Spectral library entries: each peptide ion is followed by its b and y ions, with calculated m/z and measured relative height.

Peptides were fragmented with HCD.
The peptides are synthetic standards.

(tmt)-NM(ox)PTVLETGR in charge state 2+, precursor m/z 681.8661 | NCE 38
175.119 → 56 y1
232.140 → 15 y2
333.188 → 92 y3
344.213 → 100 b1
462.231 → 11 y4
491.249 → 24 b2
575.315 → 15 y5
689.349 → 8 b4
775.431 → 7 y7
788.417 → 17 b5
872.484 → 87 y8
901.501 → 7 b6
1019.519 → 4 y9
1030.544 → 8 b7
1188.613 → 2 b9

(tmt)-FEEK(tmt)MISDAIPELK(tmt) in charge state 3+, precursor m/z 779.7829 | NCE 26
358.231 → 10 y4^2
376.276 → 3 y1
414.773 → 1 y5^2
489.360 → 4 y2
506.281 → 1 b2
562.315 → 2 b5^2
618.857 → 8 b6^2
662.373 → 3 b7^2
715.455 → 58 y4
719.886 → 25 b8^2
755.405 → 24 b9^2
811.947 → 100 b10^2
828.539 → 3 y5
852.013 → 1 y11^2
899.576 → 7 y6
916.534 → 1 y12^2
924.995 → 3 b12^2
981.055 → 1 y13^2
981.537 → 1 b13^2
1101.635 → 2 y8

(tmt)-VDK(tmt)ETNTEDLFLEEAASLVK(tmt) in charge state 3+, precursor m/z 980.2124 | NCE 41
329.239 → 4 b1
376.276 → 31 y1
401.265 → 2 b3^2
444.266 → 12 b2
465.787 → 5 b4^2
475.344 → 19 y2
516.310 → 2 b5^2
573.332 → 7 b6^2
588.428 → 7 y3
623.856 → 4 b7^2
675.460 → 12 y4
688.377 → 9 b8^2
745.891 → 100 b9^2
802.433 → 23 b10^2
817.534 → 6 y6
875.967 → 9 b11^2
930.566 → 2 b4
932.509 → 2 b12^2
946.577 → 4 y7
997.030 → 1 b13^2
1075.620 → 3 y8
1145.657 → 1 b6
1188.704 → 2 y9
1490.774 → 2 b9

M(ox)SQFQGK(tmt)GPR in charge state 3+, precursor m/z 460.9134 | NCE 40
165.100 → 11 y3^2
175.119 → 42 y1
235.075 → 9 b2
272.172 → 10 y2
329.193 → 24 y3
343.729 → 11 y4^2
363.133 → 6 b3
372.240 → 100 y5^2
436.269 → 61 y6^2
509.803 → 96 y7^2
573.833 → 23 y8^2
617.349 → 32 y9^2
743.473 → 6 y5
871.531 → 4 y6
1018.600 → 5 y7

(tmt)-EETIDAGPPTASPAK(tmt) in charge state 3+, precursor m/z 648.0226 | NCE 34
272.686 → 17 y3^2
316.202 → 3 y4^2
376.276 → 22 y1
447.313 → 13 y2
450.771 → 4 y7^2
488.255 → 7 b2
499.298 → 33 y8^2
544.366 → 67 y3
589.303 → 12 b3
631.398 → 37 y4
803.482 → 8 y6
817.414 → 32 b5
888.451 → 27 b6
900.535 → 25 y7
945.473 → 100 b7

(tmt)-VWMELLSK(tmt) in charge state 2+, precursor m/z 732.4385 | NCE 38
329.239 → 100 b1
376.276 → 27 y1
463.308 → 41 y2
515.318 → 25 b2
576.392 → 21 y3
646.358 → 11 b3
689.476 → 14 y4
775.401 → 20 b4
818.518 → 10 y5
888.485 → 13 b5
949.559 → 10 y6
1001.569 → 7 b6
1088.601 → 2 b7
1135.638 → 14 y7